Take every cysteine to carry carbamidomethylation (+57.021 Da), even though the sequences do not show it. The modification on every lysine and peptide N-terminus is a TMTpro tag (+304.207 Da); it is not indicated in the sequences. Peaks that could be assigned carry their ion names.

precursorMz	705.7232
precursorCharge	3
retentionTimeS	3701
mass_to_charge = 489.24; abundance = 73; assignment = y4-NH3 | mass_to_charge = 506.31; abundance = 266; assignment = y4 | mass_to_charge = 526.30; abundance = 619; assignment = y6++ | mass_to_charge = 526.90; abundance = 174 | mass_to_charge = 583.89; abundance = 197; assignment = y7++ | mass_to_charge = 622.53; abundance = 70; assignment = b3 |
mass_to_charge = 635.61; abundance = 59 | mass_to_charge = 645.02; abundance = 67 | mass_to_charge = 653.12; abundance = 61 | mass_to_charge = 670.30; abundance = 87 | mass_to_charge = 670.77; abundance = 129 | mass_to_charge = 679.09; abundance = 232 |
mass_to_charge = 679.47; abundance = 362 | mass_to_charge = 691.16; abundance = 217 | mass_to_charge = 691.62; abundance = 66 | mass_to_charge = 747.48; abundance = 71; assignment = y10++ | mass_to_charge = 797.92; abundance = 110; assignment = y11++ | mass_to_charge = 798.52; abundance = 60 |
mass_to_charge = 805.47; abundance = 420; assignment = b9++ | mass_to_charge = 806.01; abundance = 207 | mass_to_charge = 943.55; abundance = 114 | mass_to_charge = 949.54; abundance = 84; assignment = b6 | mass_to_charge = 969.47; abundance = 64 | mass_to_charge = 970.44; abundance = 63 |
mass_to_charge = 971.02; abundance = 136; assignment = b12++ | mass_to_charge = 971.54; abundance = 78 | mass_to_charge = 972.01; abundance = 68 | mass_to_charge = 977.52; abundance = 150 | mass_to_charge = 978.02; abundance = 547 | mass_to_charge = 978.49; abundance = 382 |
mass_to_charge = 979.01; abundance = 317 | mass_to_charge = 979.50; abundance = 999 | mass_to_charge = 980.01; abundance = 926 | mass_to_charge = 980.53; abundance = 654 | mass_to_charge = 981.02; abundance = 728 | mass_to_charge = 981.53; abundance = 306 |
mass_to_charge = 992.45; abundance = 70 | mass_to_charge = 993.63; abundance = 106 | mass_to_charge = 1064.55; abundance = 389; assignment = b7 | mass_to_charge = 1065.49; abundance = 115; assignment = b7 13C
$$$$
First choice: SETPTEDLKPSFR
Confidence: almost certain, 99%
Elemental formula: C81[13C]14H153N19[15N]4O30; Calculated monoisotopic mass: 2114.1505 Da; Mass error: -1.3 ppm; Bonds covered: 6 of 12; Protein: Flavin-dependent thymidylate synthase (thyX, A0A291QGQ0); Protein positions: 2-14; Species: Streptomyces formicae; Observed mass: 2114.148 Da; Residues whose order the peaks leave open: S1-E2, P4-E6, L8-K9, P10-F12

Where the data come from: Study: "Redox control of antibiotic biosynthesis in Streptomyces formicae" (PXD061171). This sample is of Streptomyces formicae origin. Recorded for this sample: material: whole-cell biomass; medium: SFM agar; time: 5 days growth. Digestion enzyme: trypsin. Instrument used: Orbitrap Eclipse. Fragmentation used: CID. MS2 resolution: low (0.5 m/z tolerance).